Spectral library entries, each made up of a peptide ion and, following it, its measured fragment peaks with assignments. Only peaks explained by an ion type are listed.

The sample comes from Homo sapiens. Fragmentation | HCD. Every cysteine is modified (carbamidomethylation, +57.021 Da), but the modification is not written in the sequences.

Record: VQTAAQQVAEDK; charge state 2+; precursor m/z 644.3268
200.140 (25) [a2] 211.108 (293) [b2-NH3] 228.135 (613) [b2] 262.141 (105) [y2]
311.172 (62) [b3-H2O] 329.183 (143) [b3] 382.208 (54) [b4-H2O] 391.183 (55) [y3]
444.211 (65) [y4-H2O] 462.222 (157) [y4] 521.764 (73) [y10-H2O^2] 530.768 (54) [y10^2]
561.288 (86) [y5] 586.289 (65) [y11-NH3^2] 594.797 (61) [y11^2] 595.298 (71) [y11^2 isotope]
635.326 (456) [precursor-H2O^2] 689.345 (73) [y6] 800.382 (57) [y7-NH3] 817.408 (175) [y7]
826.442 (27) [b8] 888.443 (259) [y8] 959.479 (295) [y9] 1043.504 (52) [y10-NH3]
1060.530 (999) [y10]
ID confidence: 0.90